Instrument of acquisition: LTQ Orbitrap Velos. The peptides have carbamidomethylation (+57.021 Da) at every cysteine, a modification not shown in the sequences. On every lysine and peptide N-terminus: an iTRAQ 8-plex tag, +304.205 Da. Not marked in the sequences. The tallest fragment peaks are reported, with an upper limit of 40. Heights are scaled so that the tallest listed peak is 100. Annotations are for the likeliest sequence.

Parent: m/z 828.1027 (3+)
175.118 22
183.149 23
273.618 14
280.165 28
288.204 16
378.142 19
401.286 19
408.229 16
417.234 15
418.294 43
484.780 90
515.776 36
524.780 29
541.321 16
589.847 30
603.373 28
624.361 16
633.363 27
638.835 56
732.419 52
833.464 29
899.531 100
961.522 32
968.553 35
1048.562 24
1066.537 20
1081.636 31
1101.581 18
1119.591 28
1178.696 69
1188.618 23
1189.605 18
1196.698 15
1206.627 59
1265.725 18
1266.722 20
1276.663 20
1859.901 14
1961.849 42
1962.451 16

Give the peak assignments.
899.531 is y8, 484.780 is y9-H3PO4²⁺, 1178.696 is y11-H3PO4, 1206.627 is b9, 638.835 is y11²⁺, 732.419 is b4, 418.294 is b1, 968.553 is y9-H3PO4, 961.522 is b6, 1081.636 is y10-H3PO4, 589.847 is y11-H3PO4²⁺, 833.464 is b5, 603.373 is b3, 1119.591 is b8, 633.363 is y12-H3PO4²⁺, 1048.562 is b7, 1188.618 is b9-H2O, 175.118 is y1, 1066.537 is y9, 1266.722 is y12-H3PO4 isotope, 1276.663 is y11, 401.286 is y3, 378.142 is int. PLS(ph), 1101.581 is b8-H2O, 1189.605 is b9-NH3, 1265.725 is y12-H3PO4, 541.321 is y10-H3PO4²⁺, 288.204 is y2

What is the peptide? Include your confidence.
LGQETQSASPLS(ph)PTNSVLLR
ID confidence: high, 98%
Other contenders: none

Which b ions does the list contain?
b1, b3, b4, b5, b6, b7, b8 and b9.

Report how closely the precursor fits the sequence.
Error in ppm: +3.2 (calculated m/z 828.1000).

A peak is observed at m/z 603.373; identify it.
At m/z 603.373: b3, corresponding to the first 3 residues (LGQ), charge 1+.